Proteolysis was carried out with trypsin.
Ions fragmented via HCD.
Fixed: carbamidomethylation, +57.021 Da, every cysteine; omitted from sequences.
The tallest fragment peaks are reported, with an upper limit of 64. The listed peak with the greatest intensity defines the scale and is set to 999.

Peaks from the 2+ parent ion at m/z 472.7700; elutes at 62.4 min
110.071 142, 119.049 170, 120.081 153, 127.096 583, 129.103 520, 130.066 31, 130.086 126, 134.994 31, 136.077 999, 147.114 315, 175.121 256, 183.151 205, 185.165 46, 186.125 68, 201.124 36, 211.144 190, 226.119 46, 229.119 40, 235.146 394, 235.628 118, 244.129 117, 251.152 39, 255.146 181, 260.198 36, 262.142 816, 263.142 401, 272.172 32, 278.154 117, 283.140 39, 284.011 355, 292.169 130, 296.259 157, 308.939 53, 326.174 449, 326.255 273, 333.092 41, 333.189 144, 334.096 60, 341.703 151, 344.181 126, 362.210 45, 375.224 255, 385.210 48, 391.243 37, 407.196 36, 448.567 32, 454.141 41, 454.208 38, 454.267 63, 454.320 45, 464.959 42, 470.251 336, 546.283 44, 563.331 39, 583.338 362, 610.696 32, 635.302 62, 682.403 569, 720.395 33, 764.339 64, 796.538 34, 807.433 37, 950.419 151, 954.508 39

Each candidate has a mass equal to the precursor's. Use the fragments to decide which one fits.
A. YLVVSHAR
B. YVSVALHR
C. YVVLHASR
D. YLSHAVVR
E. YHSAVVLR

YVVLHASR (C). Series b and y, matched ions: 4 for A, 5 for B, 11 for C, 2 for D and 2 for E.

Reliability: 90%
Matched peaks:
- 110.071: immonium H
- 136.077: immonium Y
- 175.121: y(1)
- 235.146: a(2)
- 235.628: y(4)^2
- 263.142: b(2)
- 292.169: y(5)^2
- 333.189: y(3)
- 341.703: y(6)^2
- 362.210: b(3)
- 391.243: y(7)^2
- 470.251: y(4)
- 583.338: y(5)
- 682.403: y(6)